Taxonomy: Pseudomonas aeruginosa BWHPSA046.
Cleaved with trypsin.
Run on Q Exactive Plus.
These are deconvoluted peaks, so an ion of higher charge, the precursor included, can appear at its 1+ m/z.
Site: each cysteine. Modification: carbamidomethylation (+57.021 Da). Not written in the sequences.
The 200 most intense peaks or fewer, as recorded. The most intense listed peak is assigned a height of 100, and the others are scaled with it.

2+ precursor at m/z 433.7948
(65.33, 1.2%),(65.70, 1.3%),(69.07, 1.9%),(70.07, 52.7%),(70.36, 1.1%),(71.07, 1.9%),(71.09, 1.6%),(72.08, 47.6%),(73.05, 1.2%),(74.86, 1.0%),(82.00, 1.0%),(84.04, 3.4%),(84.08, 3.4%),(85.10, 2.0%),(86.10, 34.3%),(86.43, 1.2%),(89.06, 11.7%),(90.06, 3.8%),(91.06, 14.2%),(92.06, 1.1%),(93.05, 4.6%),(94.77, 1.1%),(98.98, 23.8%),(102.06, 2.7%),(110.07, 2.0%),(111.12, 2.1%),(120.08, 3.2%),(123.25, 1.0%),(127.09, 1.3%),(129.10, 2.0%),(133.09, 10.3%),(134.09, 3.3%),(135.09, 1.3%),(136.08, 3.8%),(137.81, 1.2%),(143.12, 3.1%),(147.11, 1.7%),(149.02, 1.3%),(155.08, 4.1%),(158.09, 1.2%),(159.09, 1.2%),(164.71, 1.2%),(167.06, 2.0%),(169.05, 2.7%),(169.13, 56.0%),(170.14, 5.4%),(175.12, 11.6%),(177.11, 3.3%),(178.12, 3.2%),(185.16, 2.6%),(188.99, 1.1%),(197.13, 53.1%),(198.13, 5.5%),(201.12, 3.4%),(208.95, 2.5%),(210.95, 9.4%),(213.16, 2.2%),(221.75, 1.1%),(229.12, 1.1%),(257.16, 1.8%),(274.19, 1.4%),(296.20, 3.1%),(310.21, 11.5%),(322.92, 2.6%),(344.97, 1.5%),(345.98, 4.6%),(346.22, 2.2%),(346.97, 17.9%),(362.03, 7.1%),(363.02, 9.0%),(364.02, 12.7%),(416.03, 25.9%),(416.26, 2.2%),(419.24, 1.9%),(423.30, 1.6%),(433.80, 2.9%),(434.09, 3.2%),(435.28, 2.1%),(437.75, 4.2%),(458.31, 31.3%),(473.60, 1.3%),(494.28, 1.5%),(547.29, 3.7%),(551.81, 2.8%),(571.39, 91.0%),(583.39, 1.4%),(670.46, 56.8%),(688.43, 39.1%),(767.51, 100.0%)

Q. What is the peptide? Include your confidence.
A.
1. VPVLLAVR - 99%

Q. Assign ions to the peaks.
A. immonium P 70.07; immonium P M+1 71.07; immonium V 72.08; immonium L/I 86.10; y1-NH3 158.09; a2 169.13; a2 M+1 170.14; y1 175.12; VL-CO internal 185.16; b2 197.13; b2 M+1 198.13; VL internal 213.16; y2-NH3 257.16; y2 274.19; b3 296.20; PVL internal 310.21; PVLL internal 423.30; precursor^2 433.80; y4 458.31; y5 571.39; y6 670.46; y7 767.51

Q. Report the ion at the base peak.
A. m/z 767.51 is y7: the last 7 residues (PVLLAVR), charge 1+.

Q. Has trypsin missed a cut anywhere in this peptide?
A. None present.